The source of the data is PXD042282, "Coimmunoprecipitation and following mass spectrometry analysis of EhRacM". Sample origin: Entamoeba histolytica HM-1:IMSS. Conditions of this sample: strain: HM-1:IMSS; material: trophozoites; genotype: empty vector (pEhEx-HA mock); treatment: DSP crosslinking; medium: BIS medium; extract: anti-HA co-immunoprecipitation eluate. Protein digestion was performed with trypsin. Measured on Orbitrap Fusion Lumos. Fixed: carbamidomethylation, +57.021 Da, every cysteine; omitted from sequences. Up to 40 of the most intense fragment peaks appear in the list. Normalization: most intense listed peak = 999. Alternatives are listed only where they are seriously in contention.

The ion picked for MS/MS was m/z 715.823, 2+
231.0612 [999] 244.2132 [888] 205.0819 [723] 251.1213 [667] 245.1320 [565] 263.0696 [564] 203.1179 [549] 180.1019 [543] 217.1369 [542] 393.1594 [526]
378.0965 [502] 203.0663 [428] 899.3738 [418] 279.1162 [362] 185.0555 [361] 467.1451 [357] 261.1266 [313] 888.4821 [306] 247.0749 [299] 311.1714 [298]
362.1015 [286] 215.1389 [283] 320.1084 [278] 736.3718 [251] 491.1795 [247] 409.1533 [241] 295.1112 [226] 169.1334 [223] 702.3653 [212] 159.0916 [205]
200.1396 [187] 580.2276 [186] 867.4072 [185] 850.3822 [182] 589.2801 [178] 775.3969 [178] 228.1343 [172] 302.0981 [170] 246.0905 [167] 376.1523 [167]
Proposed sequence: FMNLTLMLM[+15.9949]DDA
Confidence: 0.60
Also possible: FMNLTLM[+15.9949]LMDDA (confidence 0.35)
The site of the modification is ambiguous.
Peak labels, taking the likeliest candidate: y2 205.0819, a2 251.1213, b2 279.1162, y3-H2O 302.0981, y3 320.1084, internal LM[+15.9949]D 376.1523, internal M[+15.9949]DD 378.0965, b3 393.1594, y4 467.1451, internal LM[+15.9949]DD 491.1795, y5 580.2276, b5-H2O 589.2801, b6-H2O 702.3653